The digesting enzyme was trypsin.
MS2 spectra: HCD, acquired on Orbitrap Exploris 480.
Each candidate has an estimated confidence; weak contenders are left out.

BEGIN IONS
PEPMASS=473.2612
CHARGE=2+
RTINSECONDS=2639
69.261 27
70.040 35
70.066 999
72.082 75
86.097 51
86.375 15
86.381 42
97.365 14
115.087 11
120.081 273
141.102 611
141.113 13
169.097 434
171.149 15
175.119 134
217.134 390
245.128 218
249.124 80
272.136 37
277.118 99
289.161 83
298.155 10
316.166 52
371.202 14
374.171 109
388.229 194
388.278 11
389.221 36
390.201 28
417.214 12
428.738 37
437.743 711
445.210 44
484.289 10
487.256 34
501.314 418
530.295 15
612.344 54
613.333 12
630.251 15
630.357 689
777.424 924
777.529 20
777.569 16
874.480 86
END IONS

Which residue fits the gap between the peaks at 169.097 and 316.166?
The interval measures 147.069 and matches phenylalanine (F), residue mass 147.068.

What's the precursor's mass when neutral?
In daltons, 944.508, from (m/z − 1.00728) × 2.

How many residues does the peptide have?
Number of residues: 8.

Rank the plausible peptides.
APFELVNR [99%]

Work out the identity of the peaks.
175.119,y1
289.161,y2
388.229,y3
501.314,y4
630.357,y5
777.424,y6
389.221,y6++
874.480,y7
437.743,y7++
169.097,b2
316.166,b3
445.210,b4
272.136,y2-NH3
371.202,y3-NH3
484.289,y4-NH3
612.344,y5-H2O
613.333,y5-NH3
428.738,y7-H2O++
298.155,b3-H2O
141.102,a2
417.214,a4
217.134,internal PF-CO
245.128,internal PF
249.124,internal FE-CO
277.118,internal FE
374.171,internal PFE
390.201,internal FEL
487.256,internal PFEL
70.066,imm P
72.082,imm V
86.097,imm L/I
120.081,imm F